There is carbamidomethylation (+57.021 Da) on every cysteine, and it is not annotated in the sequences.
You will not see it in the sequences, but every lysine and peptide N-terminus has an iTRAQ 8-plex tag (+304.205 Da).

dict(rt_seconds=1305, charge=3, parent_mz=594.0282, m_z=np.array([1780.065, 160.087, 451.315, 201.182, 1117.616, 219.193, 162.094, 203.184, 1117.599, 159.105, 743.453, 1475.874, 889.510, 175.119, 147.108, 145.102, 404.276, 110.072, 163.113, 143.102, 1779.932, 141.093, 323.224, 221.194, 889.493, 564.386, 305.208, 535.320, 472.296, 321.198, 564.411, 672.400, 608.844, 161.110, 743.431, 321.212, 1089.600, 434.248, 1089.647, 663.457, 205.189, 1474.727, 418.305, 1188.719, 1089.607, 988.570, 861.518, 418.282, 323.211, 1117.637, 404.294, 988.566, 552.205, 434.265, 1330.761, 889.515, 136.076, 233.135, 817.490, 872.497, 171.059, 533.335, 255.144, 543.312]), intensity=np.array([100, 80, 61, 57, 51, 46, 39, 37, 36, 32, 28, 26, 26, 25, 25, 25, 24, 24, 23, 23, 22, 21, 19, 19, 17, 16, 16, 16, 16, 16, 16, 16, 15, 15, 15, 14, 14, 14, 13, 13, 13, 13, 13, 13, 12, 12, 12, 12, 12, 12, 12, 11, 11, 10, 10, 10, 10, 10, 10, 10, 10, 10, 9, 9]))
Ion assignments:
m/z 451.315: y1
m/z 564.411: y2
m/z 608.844: b8++
m/z 743.431: b4-NH3
m/z 889.510: b5
m/z 988.570: b6
m/z 1117.616: b7
Rank 1: IREGEVEVLK
Reliability: 90%
Monoisotopic mass: 1779.0716 Da
Precursor error: -4.9 ppm
Intensity explained: 14%
Protein: Caveolae-associated protein 1 (Cavin1, O54724)
Position in protein: 330-339
Measured neutral mass: 1779.063 Da

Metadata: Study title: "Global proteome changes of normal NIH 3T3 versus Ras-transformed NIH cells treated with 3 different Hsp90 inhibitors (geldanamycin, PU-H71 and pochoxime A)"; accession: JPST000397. Species: Mus musculus. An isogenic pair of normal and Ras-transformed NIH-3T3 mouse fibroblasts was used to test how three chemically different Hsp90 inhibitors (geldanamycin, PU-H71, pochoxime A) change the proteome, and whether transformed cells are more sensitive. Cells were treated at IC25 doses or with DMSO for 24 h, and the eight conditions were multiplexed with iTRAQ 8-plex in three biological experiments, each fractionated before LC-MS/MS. Experimental condition: material: cultured fibroblast cells; time: 24 h treatment; medium: DMEM with 10% fetal bovine serum; mixed in run: normal NIH-3T3 and Ras-transformed NIH-3T3 cells treated with vehicle (DMSO), geldanamycin, PU-H71 or pochoxime A. Enzyme: trypsin. Measured on TripleTOF 5600.